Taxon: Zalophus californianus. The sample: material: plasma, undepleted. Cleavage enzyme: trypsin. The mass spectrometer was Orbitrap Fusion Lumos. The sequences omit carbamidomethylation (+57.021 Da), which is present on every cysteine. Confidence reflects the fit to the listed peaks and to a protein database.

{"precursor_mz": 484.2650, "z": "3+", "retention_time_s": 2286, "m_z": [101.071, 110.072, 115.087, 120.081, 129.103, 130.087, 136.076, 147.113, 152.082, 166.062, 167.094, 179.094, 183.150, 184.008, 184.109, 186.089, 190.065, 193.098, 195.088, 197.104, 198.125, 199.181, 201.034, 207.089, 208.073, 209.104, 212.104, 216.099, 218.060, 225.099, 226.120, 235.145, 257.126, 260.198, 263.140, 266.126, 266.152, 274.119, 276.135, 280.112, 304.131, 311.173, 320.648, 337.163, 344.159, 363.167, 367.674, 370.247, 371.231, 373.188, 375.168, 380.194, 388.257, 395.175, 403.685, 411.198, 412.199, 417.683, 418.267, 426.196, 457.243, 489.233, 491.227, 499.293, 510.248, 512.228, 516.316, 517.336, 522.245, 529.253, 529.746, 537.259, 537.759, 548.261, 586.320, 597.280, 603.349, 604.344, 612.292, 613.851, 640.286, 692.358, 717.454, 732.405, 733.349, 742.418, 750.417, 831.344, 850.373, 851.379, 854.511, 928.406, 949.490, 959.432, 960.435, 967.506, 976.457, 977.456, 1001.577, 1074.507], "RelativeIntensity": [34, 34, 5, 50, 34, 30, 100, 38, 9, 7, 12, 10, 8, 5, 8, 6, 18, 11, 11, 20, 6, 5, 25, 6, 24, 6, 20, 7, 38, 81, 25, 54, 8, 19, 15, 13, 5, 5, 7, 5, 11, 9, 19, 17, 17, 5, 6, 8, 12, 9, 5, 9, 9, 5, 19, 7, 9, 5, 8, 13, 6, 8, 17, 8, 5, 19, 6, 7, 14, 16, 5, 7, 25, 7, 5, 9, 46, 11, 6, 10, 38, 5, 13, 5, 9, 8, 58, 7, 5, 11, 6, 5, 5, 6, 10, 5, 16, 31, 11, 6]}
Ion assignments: 147.11 [y1] | 260.20 [y2] | 418.27 [y4] | 517.34 [y5] | 717.45 [y7] | 854.51 [y8] | 1001.58 [y9] | 613.85 [y11²⁺] | 225.10 [b2] | 597.28 [b5] | 367.67 [b6²⁺] | 129.10 [y1-H2O] | 130.09 [y1-NH3] | 207.09 [b2-H2O] | 197.10 [a2] | 371.23 [int IVSA] | 373.19 [int PQF] | 510.25 [int HPQF] | 101.07 [imm(Q)] | 110.07 [imm(H)] | 120.08 [imm(F)]
Candidate peptides:
* SHPQFHSIVSALK (99%)
Monoisotopic mass: 1449.7728 Da
Matched intensity: 29%
Cleavages seen: 8 of 12
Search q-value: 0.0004
Species: Zalophus californianus